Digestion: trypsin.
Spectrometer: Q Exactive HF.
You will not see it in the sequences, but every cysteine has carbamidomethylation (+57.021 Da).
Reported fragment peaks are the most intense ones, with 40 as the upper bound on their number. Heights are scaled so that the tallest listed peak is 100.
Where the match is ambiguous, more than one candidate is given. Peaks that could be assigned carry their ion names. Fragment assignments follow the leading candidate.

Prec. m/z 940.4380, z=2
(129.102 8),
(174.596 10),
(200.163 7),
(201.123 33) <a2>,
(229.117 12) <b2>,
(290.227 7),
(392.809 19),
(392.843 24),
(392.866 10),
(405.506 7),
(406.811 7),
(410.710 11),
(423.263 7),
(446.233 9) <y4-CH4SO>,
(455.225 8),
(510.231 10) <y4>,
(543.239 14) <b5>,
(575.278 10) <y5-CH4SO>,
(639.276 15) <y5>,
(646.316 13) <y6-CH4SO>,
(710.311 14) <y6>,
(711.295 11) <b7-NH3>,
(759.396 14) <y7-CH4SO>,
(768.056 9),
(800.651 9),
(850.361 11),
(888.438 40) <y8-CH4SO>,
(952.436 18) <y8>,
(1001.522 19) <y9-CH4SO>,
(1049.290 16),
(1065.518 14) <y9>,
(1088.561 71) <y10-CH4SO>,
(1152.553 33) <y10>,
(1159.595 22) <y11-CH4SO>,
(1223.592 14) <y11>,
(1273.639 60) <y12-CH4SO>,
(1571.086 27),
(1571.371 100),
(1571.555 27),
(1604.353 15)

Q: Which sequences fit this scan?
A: DLENANASLELAETSM[Oxidation]R
Posterior probability: 99%